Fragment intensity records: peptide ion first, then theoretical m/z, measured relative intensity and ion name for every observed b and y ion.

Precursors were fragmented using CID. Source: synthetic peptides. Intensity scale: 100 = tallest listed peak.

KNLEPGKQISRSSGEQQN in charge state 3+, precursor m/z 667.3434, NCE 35
243.1396 → 5 = b4(2+)
243.1452 → 5 = b2
261.1194 → 3 = y2
320.1767 → 1 = b6(2+)
356.2292 → 2 = b3
384.2242 → 1 = b7(2+)
389.1779 → 2 = y3
448.2534 → 2 = b8(2+)
453.2072 → 1 = y8(2+)
485.2718 → 15 = b4
496.7232 → 1 = y9(2+)
504.7955 → 5 = b9(2+)
518.2205 → 1 = y4
548.3115 → 2 = b10(2+)
553.2653 → 1 = y10(2+)
575.2420 → 7 = y5
582.3246 → 2 = b5
617.2946 → 20 = y11(2+)
626.3621 → 10 = b11(2+)
639.3461 → 3 = b6
662.2740 → 1 = y6
669.8781 → 1 = b12(2+)
681.3420 → 1 = y12(2+)
709.8528 → 1 = y13(2+)
713.3940 → 11 = b13(2+)
741.9048 → 12 = b14(2+)
758.3792 → 28 = y14(2+)
767.4410 → 11 = b7
806.4261 → 54 = b15(2+)
822.9005 → 4 = y15(2+)
870.4554 → 100 = b16(2+)
879.4424 → 12 = y16(2+)
895.4996 → 1 = b8
905.4072 → 2 = y8
934.4847 → 35 = b17(2+)
936.4639 → 73 = y17(2+)
992.4391 → 5 = y9
1008.5837 → 1 = b9
1095.6157 → 1 = b10
1105.5232 → 2 = y10
1233.5818 → 1 = y11
1251.7168 → 1 = b11
1418.6982 → 1 = y13
1482.8024 → 1 = b14
1515.7510 → 1 = y14
1611.8448 → 1 = b15

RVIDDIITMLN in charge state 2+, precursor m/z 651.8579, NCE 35
246.1448 → 9 = y2
256.1768 → 1 = b2
369.2609 → 2 = b3
377.1853 → 6 = y3
413.2451 → 1 = b7(2+)
478.2330 → 14 = y4
484.2878 → 6 = b4
529.2892 → 42 = b9(2+)
585.8312 → 97 = b10(2+)
591.3171 → 11 = y5
599.3148 → 100 = b5
704.4011 → 4 = y6
712.3988 → 7 = b6
819.4280 → 3 = y7
825.4828 → 23 = b7
926.5306 → 13 = b8
934.4550 → 2 = y8
1057.5710 → 33 = b9
1170.6552 → 14 = b10

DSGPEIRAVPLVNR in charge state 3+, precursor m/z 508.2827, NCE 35
175.1190 → 7 = y1
203.0663 → 4 = b2
251.1608 → 1 = y4(2+)
260.0877 → 1 = b3
289.1619 → 1 = y2
299.6872 → 29 = y5(2+)
349.2214 → 1 = y6(2+)
357.1405 → 2 = b4
378.1878 → 12 = b7(2+)
384.7400 → 3 = y7(2+)
388.2303 → 6 = y3
413.7063 → 9 = b8(2+)
462.7905 → 3 = y8(2+)
463.2405 → 100 = b9(2+)
486.1831 → 5 = b5
501.3144 → 23 = y4
519.3326 → 4 = y9(2+)
568.3090 → 5 = b11(2+)
583.8538 → 7 = y10(2+)
598.3671 → 95 = y5
599.2672 → 26 = b6
617.8431 → 3 = b12(2+)
632.3802 → 13 = y11(2+)
660.8909 → 42 = y12(2+)
697.4355 → 3 = y6
704.4070 → 1 = y13(2+)
755.3682 → 3 = b7
768.4727 → 1 = y7
826.4053 → 3 = b8
924.5737 → 1 = y8
925.4738 → 9 = b9

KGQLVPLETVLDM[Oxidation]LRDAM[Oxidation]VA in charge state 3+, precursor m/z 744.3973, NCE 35
263.6710 → 1 = b5(2+)
312.1974 → 1 = b6(2+)
314.1823 → 1 = b3
336.1588 → 2 = y3
396.2076 → 1 = y7(2+)
407.1959 → 1 = y4
427.2664 → 1 = b4
433.2607 → 1 = b8(2+)
483.7846 → 1 = b9(2+)
522.2228 → 1 = y5
526.3348 → 2 = b5
527.2388 → 1 = y9(2+)
533.3188 → 2 = b10(2+)
589.8608 → 2 = b11(2+)
623.3875 → 1 = b6
633.3151 → 3 = y11(2+)
647.3743 → 1 = b12(2+)
678.3239 → 5 = y6
720.8920 → 3 = b13(2+)
748.3602 → 1 = y13(2+)
777.4340 → 5 = b14(2+)
791.4080 → 2 = y7
853.4286 → 1 = y15(2+)
855.4846 → 10 = b15(2+)
865.5142 → 2 = b8
912.9980 → 6 = b16(2+)
938.4434 → 1 = y8
948.5166 → 27 = b17(2+)
959.5048 → 1 = y17(2+)
966.5618 → 1 = b9
1022.0343 → 100 = b18(2+)
1052.0448 → 1 = y19(2+)
1053.4703 → 2 = y9
1065.6302 → 1 = b10
1071.5685 → 1 = b19(2+)
1166.5544 → 1 = y10
1178.7144 → 1 = b11
1265.6228 → 1 = y11
1293.7413 → 1 = b12
1705.8500 → 1 = y15

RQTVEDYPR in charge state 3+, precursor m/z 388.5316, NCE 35
143.0871 → 1 = b2(2+)
175.1190 → 5 = y1
193.6110 → 4 = b3(2+)
218.1212 → 4 = y3(2+)
243.1452 → 83 = b4(2+)
272.1717 → 29 = y2
275.6346 → 23 = y4(2+)
285.1670 → 15 = b2
307.6665 → 46 = b5(2+)
340.1559 → 53 = y5(2+)
365.1799 → 21 = b6(2+)
386.2146 → 1 = b3
435.2350 → 22 = y3
440.2140 → 2 = y7(2+)
446.7116 → 22 = b7(2+)
485.2831 → 55 = b4
495.2380 → 1 = b8(2+)
504.2433 → 1 = y8(2+)
550.2620 → 67 = y4
614.3256 → 13 = b5
679.3046 → 100 = y5
729.3526 → 4 = b6
778.3730 → 1 = y6
892.4159 → 1 = b7
1007.4792 → 1 = y8

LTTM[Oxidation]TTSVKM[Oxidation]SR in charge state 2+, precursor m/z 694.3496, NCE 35
215.1390 → 2 = b2
262.1510 → 7 = y2
316.1867 → 5 = b3
409.1864 → 21 = y3
412.7184 → 1 = y7(2+)
463.2221 → 6 = b4
463.2422 → 6 = y8(2+)
536.7599 → 12 = y9(2+)
537.2814 → 56 = y4
564.2698 → 4 = b5
587.2838 → 100 = y10(2+)
607.2938 → 25 = b11(2+)
636.3497 → 27 = y5
637.8076 → 40 = y11(2+)
665.3174 → 21 = b6
723.3818 → 31 = y6
752.3495 → 2 = b7
824.4294 → 37 = y7
851.4179 → 6 = b8
925.4772 → 38 = y8
979.5129 → 2 = b9
1072.5126 → 11 = y9
1126.5482 → 4 = b10
1173.5602 → 4 = y10
1213.5803 → 12 = b11

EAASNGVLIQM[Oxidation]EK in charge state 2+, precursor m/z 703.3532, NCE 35
201.0870 → 1 = b2
272.1241 → 1 = b3
276.1554 → 2 = y2
359.1561 → 3 = b4
389.2124 → 1 = y6(2+)
423.1908 → 22 = y3
467.2573 → 1 = y8(2+)
473.1991 → 4 = b5
524.2788 → 3 = y9(2+)
530.2205 → 1 = b6
551.2494 → 80 = y4
567.7948 → 8 = y10(2+)
603.3134 → 16 = y11(2+)
629.2889 → 11 = b7
638.8319 → 2 = y12(2+)
664.3334 → 51 = y5
742.3730 → 9 = b8
777.4175 → 100 = y6
855.4570 → 21 = b9
876.4859 → 11 = y7
933.5074 → 35 = y8
983.5156 → 7 = b10
1047.5503 → 14 = y9
1130.5510 → 2 = b11
1134.5823 → 12 = y10
1205.6195 → 4 = y11
1259.5936 → 5 = b12

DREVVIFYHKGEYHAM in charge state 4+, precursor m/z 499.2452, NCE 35
150.0583 → 2 = y1
179.5808 → 1 = y3(2+)
201.0926 → 1 = b3(2+)
221.0954 → 2 = y2
250.6268 → 1 = b4(2+)
261.1125 → 1 = y4(2+)
272.1353 → 1 = b2
279.1304 → 1 = y7(3+)
300.1610 → 3 = b5(2+)
324.8167 → 1 = y8(3+)
354.1445 → 1 = y6(2+)
356.7030 → 5 = b6(2+)
358.1544 → 2 = y3
379.1712 → 5 = y9(3+)
387.2014 → 1 = b9(3+)
401.1779 → 16 = b3
430.2372 → 4 = b7(2+)
486.7214 → 21 = y8(2+)
498.9115 → 1 = y12(3+)
500.2463 → 1 = b4
511.7689 → 1 = b8(2+)
521.2177 → 3 = y4
531.9343 → 5 = y13(3+)
546.2755 → 1 = b13(3+)
568.2531 → 35 = y9(2+)
580.2984 → 3 = b9(2+)
591.9617 → 23 = b14(3+)
599.3148 → 69 = b5
626.9822 → 3 = y15(3+)
641.7873 → 100 = y10(2+)
644.3458 → 2 = b10(2+)
650.2603 → 2 = y5
672.8566 → 2 = b11(2+)
698.3293 → 55 = y11(2+)
707.2817 → 4 = y6
712.3988 → 22 = b6
737.3779 → 1 = b12(2+)
747.8635 → 9 = y12(2+)
797.3978 → 1 = y13(2+)
818.9095 → 1 = b13(2+)
835.3767 → 3 = y7
859.4672 → 2 = b7
887.4390 → 1 = b14(2+)
972.4356 → 1 = y8
1022.5306 → 1 = b8
1135.4989 → 1 = y9
1282.5674 → 1 = y10

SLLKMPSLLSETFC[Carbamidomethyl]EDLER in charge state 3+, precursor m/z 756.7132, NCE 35
221.6548 → 1 = b4(2+)
266.6399 → 2 = y4(2+)
304.1616 → 11 = y2
314.2074 → 7 = b3
331.1612 → 9 = y5(2+)
379.2175 → 4 = b7(2+)
411.1765 → 12 = y6(2+)
417.2456 → 13 = y3
442.3024 → 15 = b4
492.3015 → 23 = b9(2+)
532.2725 → 29 = y4
535.2346 → 18 = y8(2+)
535.8176 → 18 = b10(2+)
573.3429 → 21 = b5
599.7559 → 16 = y9(2+)
600.3389 → 35 = b11(2+)
643.2719 → 82 = y10(2+)
650.8627 → 55 = b12(2+)
661.3151 → 77 = y5
670.3956 → 34 = b6
699.8139 → 100 = y11(2+)
724.3969 → 45 = b13(2+)
799.8719 → 14 = y13(2+)
804.4122 → 40 = b14(2+)
821.3458 → 50 = y6
848.3984 → 46 = y14(2+)
868.9335 → 26 = b15(2+)
870.5117 → 42 = b8
913.9186 → 37 = y15(2+)
926.4470 → 42 = b16(2+)
968.4142 → 49 = y7
977.9661 → 35 = y16(2+)
982.9890 → 44 = b17(2+)
983.5958 → 43 = b9
1069.4619 → 36 = y8
1070.6278 → 45 = b10
1091.0502 → 14 = y18(2+)
1198.5045 → 10 = y9
1199.6704 → 13 = b11
1285.5365 → 12 = y10
1300.7181 → 7 = b12
1398.6206 → 4 = y11
1736.8597 → 1 = b15

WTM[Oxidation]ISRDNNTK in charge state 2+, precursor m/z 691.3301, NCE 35
248.1605 → 14 = y2
288.1343 → 12 = b2
362.2034 → 14 = y3
374.1908 → 2 = y6(2+)
396.1971 → 6 = b6(2+)
435.1697 → 5 = b3
476.2463 → 100 = y4
547.7666 → 30 = y9(2+)
548.2537 → 12 = b4
591.2733 → 20 = y5
598.2904 → 46 = y10(2+)
618.2773 → 33 = b10(2+)
635.2858 → 11 = b5
747.3744 → 14 = y6
791.3868 → 13 = b6
834.4064 → 37 = y7
906.4138 → 82 = b7
947.4905 → 36 = y8
1020.4567 → 8 = b8
1094.5259 → 21 = y9
1134.4996 → 26 = b9
1195.5736 → 3 = y10
1235.5474 → 26 = b10

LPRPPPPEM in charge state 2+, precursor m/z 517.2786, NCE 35
150.0583 → 4 = y1
211.1441 → 6 = b2
232.6526 → 2 = b4(2+)
279.1009 → 2 = y2
281.1790 → 18 = b5(2+)
329.7054 → 34 = b6(2+)
367.2452 → 24 = b3
376.1537 → 12 = y3
378.2318 → 21 = b7(2+)
412.2102 → 2 = y7(2+)
442.7531 → 100 = b8(2+)
460.7366 → 67 = y8(2+)
464.2980 → 7 = b4
473.2065 → 15 = y4
561.3508 → 8 = b5
570.2592 → 4 = y5
658.4035 → 18 = b6
667.3120 → 30 = y6
755.4563 → 1 = b7
823.4131 → 10 = y7
884.4988 → 34 = b8
920.4658 → 5 = y8

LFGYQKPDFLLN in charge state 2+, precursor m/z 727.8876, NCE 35
246.1448 → 11 = y2
261.1598 → 8 = b2
318.1812 → 6 = b3
359.2289 → 4 = y3
369.2027 → 1 = b6(2+)
475.2425 → 1 = b8(2+)
481.2445 → 7 = b4
487.7689 → 2 = y8(2+)
506.2973 → 4 = y4
548.7767 → 3 = b9(2+)
569.3006 → 1 = y9(2+)
597.8113 → 10 = y10(2+)
605.3188 → 47 = b10(2+)
609.3031 → 37 = b5
621.3243 → 1 = y5
661.8608 → 100 = b11(2+)
671.3455 → 10 = y11(2+)
718.3770 → 34 = y6
737.3981 → 24 = b6
834.4509 → 1 = b7
846.4720 → 30 = y7
949.4778 → 11 = b8
974.5306 → 17 = y8
1096.5463 → 18 = b9
1137.5939 → 5 = y9
1194.6154 → 37 = y10
1209.6302 → 70 = b10
1322.7144 → 18 = b11
1341.6837 → 1 = y11